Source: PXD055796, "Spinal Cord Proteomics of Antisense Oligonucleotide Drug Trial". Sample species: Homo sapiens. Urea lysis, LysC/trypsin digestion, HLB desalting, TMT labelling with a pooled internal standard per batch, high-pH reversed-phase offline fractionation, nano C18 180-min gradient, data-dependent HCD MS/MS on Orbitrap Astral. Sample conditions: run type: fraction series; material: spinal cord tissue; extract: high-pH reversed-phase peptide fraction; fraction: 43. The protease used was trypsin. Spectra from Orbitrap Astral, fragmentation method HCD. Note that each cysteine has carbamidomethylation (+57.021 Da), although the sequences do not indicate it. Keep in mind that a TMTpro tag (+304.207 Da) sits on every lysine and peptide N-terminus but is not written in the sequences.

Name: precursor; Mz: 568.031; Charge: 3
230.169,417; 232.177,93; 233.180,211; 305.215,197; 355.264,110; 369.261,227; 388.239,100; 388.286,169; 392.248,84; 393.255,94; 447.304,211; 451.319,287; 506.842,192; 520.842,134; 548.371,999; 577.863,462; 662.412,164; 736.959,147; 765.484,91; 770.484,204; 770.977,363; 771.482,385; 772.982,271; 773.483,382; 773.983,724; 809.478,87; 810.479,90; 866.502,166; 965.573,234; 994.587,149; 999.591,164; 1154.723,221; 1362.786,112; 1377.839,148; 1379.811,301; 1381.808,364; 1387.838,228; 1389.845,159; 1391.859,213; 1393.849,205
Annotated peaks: 451.319: y1+; 548.371: y2+; 662.412: y3+; 809.478: y4+; 866.502: y5+; 965.573: y6+; 369.261: b1++; 447.304: b3++; 520.842: b4++; 1154.723: b5+; 577.863: b5++; 305.215: intact tag; 810.479: y4+ 13C
Shortlist: {"KVGFNPK": 0.99}
Share of listed intensity explained: 36%
Bond coverage: 6 of 6
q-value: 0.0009
Neutral mass: 1701.071 Da
Residues whose order the peaks leave open: none